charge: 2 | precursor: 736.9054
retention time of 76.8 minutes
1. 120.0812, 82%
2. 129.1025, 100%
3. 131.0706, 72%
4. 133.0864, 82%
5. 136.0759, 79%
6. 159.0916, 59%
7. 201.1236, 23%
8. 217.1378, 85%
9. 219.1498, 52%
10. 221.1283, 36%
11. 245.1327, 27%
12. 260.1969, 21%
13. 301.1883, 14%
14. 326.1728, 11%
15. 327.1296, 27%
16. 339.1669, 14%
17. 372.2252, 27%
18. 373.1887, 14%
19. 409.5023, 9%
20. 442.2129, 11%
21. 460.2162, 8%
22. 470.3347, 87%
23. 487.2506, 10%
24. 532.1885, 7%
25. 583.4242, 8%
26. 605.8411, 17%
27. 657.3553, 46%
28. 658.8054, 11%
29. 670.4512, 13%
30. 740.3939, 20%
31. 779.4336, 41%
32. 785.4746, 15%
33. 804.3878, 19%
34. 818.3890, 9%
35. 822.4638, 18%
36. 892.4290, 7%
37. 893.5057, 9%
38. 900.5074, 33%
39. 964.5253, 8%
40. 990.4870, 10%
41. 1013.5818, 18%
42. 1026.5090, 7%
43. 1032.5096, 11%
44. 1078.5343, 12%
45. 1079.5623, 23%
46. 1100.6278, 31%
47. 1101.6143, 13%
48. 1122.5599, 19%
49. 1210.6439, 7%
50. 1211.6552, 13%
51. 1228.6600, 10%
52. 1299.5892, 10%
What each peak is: y1-H2O = 129.1025, a2 = 217.1378, b2 = 245.1327, y2 = 260.1969, b3 = 373.1887, b4-H2O = 442.2129, b4 = 460.2162, y4 = 470.3347, y5 = 583.4242, y11-H2O^2 = 605.8411, y6 = 670.4512, y7 = 785.4746, y8 = 900.5074, y9 = 1013.5818, y10 = 1100.6278, y11-H2O = 1210.6439, y11-NH3 = 1211.6552, y11 = 1228.6600
Proposed peptide: MLQSLDDSLPLIK
Chance of being right: 99%
Competing matches: none found
Mods: none; Matched intensity: 37%; Source protein: Cation transporting ATPase, putative (PF3D7_0727800, Q8IBH9); Taxon: Plasmodium falciparum; Order taken from the database: M1-L2, P10-L11, I12-K13
Further peaks fit a co-eluting peptide: FVTDEEGIPDNWM[Oxidation]GLDAGPK/3 at m/z 736.34, with y3 = 301.1883, y4 = 372.2252, y5 = 487.2506, y7 = 657.3553, y8 = 804.3878

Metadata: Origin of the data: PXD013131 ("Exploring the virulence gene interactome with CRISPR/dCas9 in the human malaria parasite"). The sample was sourced from Plasmodium falciparum 3D7. Formaldehyde cross-linked ring-stage parasites, nuclear chromatin sonicated, anti-HA immunoprecipitation of dCas9-3HA, on-bead trypsin/LysC digestion, C18 StageTip desalting; nanoLC-MS/MS data-dependent label-free on Q Exactive HF-X. Sample details: strain: 3D7. The digesting enzyme was trypsin. Mass spectrometer Q Exactive HF-X, fragmentation HCD.